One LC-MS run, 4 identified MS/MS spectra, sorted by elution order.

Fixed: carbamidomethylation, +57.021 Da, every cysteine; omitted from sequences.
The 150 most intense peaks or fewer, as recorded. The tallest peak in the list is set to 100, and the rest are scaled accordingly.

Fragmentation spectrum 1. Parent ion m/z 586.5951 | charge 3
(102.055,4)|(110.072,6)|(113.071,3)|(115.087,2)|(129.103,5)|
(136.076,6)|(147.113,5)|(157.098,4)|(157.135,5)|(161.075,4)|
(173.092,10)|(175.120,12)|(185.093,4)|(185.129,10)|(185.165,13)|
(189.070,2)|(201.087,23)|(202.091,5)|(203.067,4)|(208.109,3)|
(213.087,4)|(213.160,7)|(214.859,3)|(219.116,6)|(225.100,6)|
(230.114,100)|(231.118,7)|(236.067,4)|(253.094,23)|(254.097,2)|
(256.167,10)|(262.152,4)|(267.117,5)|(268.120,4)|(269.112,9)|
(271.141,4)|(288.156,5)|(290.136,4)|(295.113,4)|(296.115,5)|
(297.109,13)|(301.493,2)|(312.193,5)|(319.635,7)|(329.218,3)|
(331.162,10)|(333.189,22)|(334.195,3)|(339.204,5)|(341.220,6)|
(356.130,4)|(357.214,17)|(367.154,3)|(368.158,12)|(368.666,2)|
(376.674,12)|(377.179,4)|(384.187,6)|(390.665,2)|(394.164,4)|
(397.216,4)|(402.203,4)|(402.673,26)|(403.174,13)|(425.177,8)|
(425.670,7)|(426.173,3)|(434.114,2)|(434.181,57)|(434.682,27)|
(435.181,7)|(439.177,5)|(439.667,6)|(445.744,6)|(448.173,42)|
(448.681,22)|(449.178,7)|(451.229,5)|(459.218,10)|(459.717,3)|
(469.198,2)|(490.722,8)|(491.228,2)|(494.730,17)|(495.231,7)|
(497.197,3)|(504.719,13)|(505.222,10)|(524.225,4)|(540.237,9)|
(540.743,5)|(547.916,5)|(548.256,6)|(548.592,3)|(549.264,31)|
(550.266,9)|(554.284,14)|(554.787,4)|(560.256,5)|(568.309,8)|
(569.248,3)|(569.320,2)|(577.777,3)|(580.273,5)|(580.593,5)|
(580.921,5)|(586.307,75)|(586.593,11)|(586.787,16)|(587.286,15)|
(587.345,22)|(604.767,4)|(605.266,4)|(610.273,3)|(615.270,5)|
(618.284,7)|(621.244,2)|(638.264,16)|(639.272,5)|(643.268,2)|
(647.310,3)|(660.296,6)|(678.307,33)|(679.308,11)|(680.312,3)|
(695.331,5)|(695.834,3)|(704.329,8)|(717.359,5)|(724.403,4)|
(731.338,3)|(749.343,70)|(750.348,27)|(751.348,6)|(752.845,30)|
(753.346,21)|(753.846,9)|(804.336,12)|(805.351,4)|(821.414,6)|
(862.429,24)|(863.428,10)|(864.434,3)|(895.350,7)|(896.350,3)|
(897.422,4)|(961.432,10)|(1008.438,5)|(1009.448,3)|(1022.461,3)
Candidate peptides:
#1 DHDRNPCIAETDASR at M+1 (99%)
Formula: C68H109N25O28S; Backbone bonds with an ion: 13 of 14; Taxon: Gallus gallus; Precursor neutral mass: 1756.763 Da (M+1 peak); Residues whose order the peaks leave open: T11-D12
Ion assignments:
- y7, 749.343
- b7²⁺, 448.173
- y6, 678.307
- y5, 549.264
- y13²⁺, 752.845
- y7 iso1, 750.348
- y8, 862.429
- b2, 253.094
- y3, 333.189
- y13²⁺ iso1, 753.346
- b5, 638.264
- b8²⁺, 504.719
- y1, 175.120
- b6²⁺, 368.158
- y6 iso1, 679.308
- y8 iso1, 863.428
- b8²⁺ iso1, 505.222
- b9²⁺, 540.237
- y5 iso1, 550.266
- y13²⁺ iso2, 753.846
- b7, 895.350
- b5²⁺, 319.635
- y6-H2O, 660.296
- y7 iso2, 751.348
- imm. H, 110.072
- a2, 225.100
- b7-NH3²⁺, 439.667
- y10²⁺, 560.256
- b7-H2O²⁺, 439.177
- y14³⁺, 547.916
- b8, 1008.438
- y12²⁺, 695.331
- b5 iso1, 639.272
- b9²⁺ iso1, 540.743
- imm. E, 102.055
- b4, 524.225
- y2, 262.152
- y12²⁺ iso1, 695.834
- b7 iso1, 896.350
- y7-H2O, 731.338
- b8 iso1, 1009.448
- y6 iso2, 680.312
- y9, 1022.461
- y8 iso2, 864.434
- a5, 610.273
- y3 iso1, 334.195
- b5-NH3, 621.244
- b2 iso1, 254.097

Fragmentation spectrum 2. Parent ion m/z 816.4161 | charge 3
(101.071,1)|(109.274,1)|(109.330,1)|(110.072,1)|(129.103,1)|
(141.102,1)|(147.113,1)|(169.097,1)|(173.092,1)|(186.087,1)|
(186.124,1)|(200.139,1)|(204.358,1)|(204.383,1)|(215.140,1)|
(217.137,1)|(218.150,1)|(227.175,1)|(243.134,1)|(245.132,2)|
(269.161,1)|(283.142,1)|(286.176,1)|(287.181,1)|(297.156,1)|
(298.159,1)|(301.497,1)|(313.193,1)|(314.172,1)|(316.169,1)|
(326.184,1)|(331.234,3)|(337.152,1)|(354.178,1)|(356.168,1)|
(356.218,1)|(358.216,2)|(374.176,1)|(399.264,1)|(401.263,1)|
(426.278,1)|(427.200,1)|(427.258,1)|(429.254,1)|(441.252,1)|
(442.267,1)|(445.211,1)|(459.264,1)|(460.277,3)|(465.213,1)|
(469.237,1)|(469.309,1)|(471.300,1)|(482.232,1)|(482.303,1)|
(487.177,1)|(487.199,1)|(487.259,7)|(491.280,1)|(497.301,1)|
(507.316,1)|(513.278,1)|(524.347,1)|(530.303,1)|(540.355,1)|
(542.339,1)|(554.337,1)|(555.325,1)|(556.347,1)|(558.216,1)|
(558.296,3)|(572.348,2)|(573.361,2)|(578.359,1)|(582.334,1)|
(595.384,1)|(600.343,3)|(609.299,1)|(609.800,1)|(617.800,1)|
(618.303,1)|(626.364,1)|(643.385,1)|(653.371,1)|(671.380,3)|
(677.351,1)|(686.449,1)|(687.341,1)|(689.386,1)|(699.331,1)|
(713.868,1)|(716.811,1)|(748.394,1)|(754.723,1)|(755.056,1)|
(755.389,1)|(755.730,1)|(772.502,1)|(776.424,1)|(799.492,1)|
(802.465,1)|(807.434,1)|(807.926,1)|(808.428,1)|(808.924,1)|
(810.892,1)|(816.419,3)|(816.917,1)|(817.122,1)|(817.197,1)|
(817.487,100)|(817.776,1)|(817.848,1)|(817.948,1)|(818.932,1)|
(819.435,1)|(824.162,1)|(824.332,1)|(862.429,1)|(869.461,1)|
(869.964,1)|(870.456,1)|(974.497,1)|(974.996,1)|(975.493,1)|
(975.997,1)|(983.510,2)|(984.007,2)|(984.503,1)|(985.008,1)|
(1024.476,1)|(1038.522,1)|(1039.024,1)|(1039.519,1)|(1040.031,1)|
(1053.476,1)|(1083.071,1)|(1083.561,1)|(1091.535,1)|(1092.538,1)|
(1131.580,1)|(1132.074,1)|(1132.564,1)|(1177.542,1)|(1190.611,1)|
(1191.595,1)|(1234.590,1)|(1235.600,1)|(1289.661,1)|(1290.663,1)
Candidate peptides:
#1 ANPAQPMTPLHVVTQNGAEASSVK (90%)
Formula: C104H171N31O35S; Backbone bonds with an ion: 14 of 23; Taxon: Gallus gallus; Precursor neutral mass: 2446.226 Da; Specificity: one end was not made by the enzyme; Residues whose order the peaks leave open: A1-N2, P6-M7, P9-L10, T14-Q15, G17-E19, A20-V23
Ion assignments:
- prec³⁺, 816.419
- y19²⁺ iso1, 984.007
- y19²⁺, 983.510
- y19²⁺ iso2, 984.503
- y1, 147.113
- y12, 1190.611
- y20-NH3²⁺ iso1, 1039.519
- y1-H2O, 129.103
- y19²⁺ iso3, 985.008
- y11, 1091.535
- y20-NH3²⁺, 1039.024
- b2, 186.087
- y22³⁺ iso1, 755.056
- y16²⁺ iso1, 819.435
- b4, 354.178
- imm. Q, 101.071
- y13, 1289.661
- y19-H2O²⁺ iso1, 974.996
- y19-H2O²⁺ iso2, 975.493
- y22³⁺, 754.723
- y19-H2O²⁺, 974.497
- y16²⁺, 818.932
- y22²⁺ iso1, 1132.074
- y17²⁺ iso1, 869.964
- y22²⁺, 1131.580
- imm. H, 110.072
- b4-NH3, 337.152
- y22³⁺ iso2, 755.389
- b3, 283.142
- y20-H2O²⁺, 1038.522
- y9, 862.429
- y17²⁺, 869.461
- b5-NH3, 465.213
- y11 iso1, 1092.538
- y22³⁺ iso3, 755.730
- y14²⁺, 713.868
- y13 iso1, 1290.663
- b5, 482.232
- y8, 748.394
- y5, 491.280
- y19-H2O²⁺ iso3, 975.997
- y21²⁺, 1083.071
- a4, 326.184

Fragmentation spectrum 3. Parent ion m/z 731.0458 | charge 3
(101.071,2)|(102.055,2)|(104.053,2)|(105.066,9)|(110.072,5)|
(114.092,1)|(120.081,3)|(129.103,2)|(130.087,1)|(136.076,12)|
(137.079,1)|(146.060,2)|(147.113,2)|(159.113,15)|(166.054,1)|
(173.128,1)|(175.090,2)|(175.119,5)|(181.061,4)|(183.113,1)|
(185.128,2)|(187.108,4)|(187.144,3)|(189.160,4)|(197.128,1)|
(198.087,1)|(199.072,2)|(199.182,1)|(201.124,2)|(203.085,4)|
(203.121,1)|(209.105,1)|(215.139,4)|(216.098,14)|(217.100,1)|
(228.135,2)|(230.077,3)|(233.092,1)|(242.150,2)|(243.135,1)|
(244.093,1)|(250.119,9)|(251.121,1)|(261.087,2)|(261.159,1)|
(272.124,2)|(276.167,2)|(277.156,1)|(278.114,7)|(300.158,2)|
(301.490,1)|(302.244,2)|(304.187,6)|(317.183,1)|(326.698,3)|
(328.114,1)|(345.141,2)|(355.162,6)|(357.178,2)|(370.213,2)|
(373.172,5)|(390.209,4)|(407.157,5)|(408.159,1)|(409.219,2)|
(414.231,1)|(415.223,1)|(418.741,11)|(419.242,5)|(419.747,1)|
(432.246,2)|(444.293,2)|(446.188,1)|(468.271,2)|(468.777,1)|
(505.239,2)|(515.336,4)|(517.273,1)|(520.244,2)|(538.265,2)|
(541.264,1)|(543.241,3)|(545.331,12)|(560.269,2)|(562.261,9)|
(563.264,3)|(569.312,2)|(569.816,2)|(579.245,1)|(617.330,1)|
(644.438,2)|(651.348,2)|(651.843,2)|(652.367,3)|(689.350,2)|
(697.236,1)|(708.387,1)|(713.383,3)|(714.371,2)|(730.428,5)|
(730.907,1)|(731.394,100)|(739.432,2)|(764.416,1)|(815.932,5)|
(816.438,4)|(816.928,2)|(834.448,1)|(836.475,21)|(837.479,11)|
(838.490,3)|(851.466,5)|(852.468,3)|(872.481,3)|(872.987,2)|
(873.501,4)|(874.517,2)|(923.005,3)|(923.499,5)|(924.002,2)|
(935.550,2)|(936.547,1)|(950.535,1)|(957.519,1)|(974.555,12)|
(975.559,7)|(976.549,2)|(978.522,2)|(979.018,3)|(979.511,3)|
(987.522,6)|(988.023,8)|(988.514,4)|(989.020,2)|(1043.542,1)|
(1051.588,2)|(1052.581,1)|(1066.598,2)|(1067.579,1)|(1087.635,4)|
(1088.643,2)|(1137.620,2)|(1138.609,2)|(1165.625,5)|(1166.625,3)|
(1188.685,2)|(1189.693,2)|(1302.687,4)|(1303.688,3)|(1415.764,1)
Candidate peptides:
#1 SQETISQLHNTVSLIEYAR at M+2 (99%)
Formula: C94H153N27O33; Backbone bonds with an ion: 14 of 18; Precursor neutral mass: 2190.116 Da (M+2 peak); Residues whose order the peaks leave open: S1-Q2, S6-Q7, S13-L14, Y17-A18
Ion assignments:
- b2, 216.098
- imm. Y, 136.076
- y17²⁺ iso1, 988.023
- y17²⁺, 987.522
- y7, 851.466
- imm. H, 110.072
- y16²⁺ iso1, 923.499
- y1, 175.119
- y14²⁺, 815.932
- y10, 1165.625
- y14²⁺ iso1, 816.438
- y11, 1302.687
- y10 iso1, 1166.625
- y17-H2O²⁺ iso1, 979.018
- y7 iso1, 852.468
- y16²⁺, 923.005
- y17-H2O²⁺ iso2, 979.511
- y11 iso1, 1303.688
- y15²⁺, 872.481
- y9, 1051.588
- y4, 538.265
- y11²⁺, 651.843
- y17-H2O²⁺, 978.522
- imm. Q, 101.071
- y15²⁺ iso1, 872.987
- b3, 345.141
- y16²⁺ iso2, 924.002
- y5, 651.348
- b2-NH3, 199.072
- y4-H2O, 520.244
- imm. E, 102.055
- y3, 409.219
- y12, 1415.764
- imm. Y iso1, 137.079
- b2 iso1, 217.100
- b4, 446.188
- y8, 950.535
- b3-NH3, 328.114
- b5-H2O, 541.264
- y7-NH3, 834.448
- b2-H2O, 198.087
- y12²⁺, 708.387

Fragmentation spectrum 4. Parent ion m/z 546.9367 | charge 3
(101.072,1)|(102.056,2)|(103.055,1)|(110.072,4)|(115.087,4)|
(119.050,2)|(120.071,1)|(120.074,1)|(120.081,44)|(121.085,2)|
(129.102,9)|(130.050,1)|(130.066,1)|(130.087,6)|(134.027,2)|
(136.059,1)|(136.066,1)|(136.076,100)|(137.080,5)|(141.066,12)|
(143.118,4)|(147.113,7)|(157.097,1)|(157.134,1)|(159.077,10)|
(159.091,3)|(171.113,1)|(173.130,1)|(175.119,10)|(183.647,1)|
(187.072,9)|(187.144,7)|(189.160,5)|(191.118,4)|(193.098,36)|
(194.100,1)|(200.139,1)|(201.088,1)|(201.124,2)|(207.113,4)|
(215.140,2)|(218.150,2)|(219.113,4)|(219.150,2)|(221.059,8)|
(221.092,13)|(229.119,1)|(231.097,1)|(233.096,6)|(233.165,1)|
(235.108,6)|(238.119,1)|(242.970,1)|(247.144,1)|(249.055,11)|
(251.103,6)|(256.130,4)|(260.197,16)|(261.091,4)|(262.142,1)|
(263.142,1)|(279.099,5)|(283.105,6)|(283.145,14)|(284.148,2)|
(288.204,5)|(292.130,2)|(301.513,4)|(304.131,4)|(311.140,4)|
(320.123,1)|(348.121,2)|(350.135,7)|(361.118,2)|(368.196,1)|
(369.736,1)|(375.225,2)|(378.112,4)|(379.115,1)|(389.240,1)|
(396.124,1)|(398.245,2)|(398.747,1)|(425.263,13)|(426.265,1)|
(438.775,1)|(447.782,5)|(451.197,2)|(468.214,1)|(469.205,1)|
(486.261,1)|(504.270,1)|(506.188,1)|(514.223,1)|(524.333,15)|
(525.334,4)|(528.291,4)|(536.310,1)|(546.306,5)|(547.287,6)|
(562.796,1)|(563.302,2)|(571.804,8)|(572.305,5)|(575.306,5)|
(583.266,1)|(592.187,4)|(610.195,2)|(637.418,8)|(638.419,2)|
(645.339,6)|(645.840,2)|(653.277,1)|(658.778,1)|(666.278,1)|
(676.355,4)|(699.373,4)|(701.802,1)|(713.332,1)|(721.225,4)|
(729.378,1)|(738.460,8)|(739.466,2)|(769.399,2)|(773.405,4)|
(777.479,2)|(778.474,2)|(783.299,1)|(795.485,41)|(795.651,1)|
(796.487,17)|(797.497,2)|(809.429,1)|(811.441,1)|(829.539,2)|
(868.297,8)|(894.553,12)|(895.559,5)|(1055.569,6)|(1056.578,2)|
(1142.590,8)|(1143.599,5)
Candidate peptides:
#1 ADYFSCVGTIVHLR at M+1 (90%)
Formula: C73H112N20O21S; Backbone bonds with an ion: 10 of 13; Taxon: Gallus gallus; Precursor neutral mass: 1637.788 Da (M+1 peak); Residues whose order the peaks leave open: A1-D2, F4-C6
Ion assignments:
- imm. Y, 136.076
- imm. F, 120.081
- y7, 795.485
- y7 iso1, 796.487
- y4, 524.333
- int. YF-CO, 283.145
- y3, 425.263
- y8, 894.553
- a2, 159.077
- y1, 175.119
- int. VG-CO, 129.102
- b2, 187.072
- y5, 637.418
- y6, 738.460
- b3, 350.135
- int. TI-CO, 187.144
- int. DY-CO, 251.103
- int. FS, 235.108
- y8 iso1, 895.559
- imm. Y iso1, 137.080
- int. DY, 279.099
- y8²⁺, 447.782
- y2, 288.204
- int. YF, 311.140
- int. FS-CO, 207.113
- imm. H, 110.072
- y4 iso1, 525.334
- y7-H2O, 777.479
- y7²⁺, 398.245
- y6 iso1, 739.466
- int. YF-CO iso1, 284.148
- y5 iso1, 638.419
- imm. F iso1, 121.085
- y10-NH3²⁺ iso1, 563.302
- y7 iso2, 797.497
- int. TI, 215.140
- y7-H2O²⁺, 389.240
- y10-NH3²⁺, 562.796
- int. VG, 157.097
- y7²⁺ iso1, 398.747
- y6²⁺, 369.736
- y3 iso1, 426.265
- y8-H2O²⁺, 438.775

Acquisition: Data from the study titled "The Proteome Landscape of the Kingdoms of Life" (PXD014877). Experimental condition: organism: Gallus gallus; fraction: high-pH fraction 7. Digested with trypsin. Instrument and fragmentation method: Q Exactive, HCD.